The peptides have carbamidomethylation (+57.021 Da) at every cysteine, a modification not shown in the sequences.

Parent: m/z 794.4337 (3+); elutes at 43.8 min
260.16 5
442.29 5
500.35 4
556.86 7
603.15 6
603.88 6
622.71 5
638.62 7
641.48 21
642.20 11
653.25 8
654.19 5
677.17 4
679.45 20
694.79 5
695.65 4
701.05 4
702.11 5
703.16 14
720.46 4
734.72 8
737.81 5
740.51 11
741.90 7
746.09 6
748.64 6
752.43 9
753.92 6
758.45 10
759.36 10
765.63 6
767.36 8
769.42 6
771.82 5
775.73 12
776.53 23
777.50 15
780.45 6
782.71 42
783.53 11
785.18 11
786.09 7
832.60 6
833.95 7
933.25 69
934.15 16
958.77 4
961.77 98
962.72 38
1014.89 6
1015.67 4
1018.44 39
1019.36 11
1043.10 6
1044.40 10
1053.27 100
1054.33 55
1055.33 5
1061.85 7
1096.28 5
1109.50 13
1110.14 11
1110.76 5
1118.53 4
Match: QFALGPTHEELVTSIVRNELK
Est. probability: 0.99
Formula: C106H173N29O33
Cleavages seen: 8 of 20
Species: Staphylococcus aureus
Precursor neutral mass: 2380.279 Da
Order taken from the database: Q1-A3, P6-T7, E10-I15, V16-E19, L20-K21
Peak identities: 260.16 -> y2 +LK, 758.45 -> y6, 701.05 -> y12++, 765.63 -> y13++ +E, 833.95 -> y14++ +H, 933.25 -> y16++ +PT, 961.77 -> y17++ +G, 1018.44 -> y18++ +L, 679.45 -> y18+++, 740.51 -> y6-H2O, 442.29 -> b4-H2O, 500.35 -> b5-NH3, 641.48 -> y17+++ or y5-H2O, 653.25 -> b12-H2O++ or b12-NH3++, 1109.50 -> b20-H2O++ or b20-NH3++

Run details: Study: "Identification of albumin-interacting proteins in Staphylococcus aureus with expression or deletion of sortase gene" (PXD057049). Organism of origin: Staphylococcus aureus. Experimental condition: genotype: wild type; treatment: albumin bait; extract: albumin pull-down. Protein digestion was performed with trypsin. Fragmentation: CID; instrument: LTQ Orbitrap Elite. Expect fragment mass errors of up to 0.5 m/z.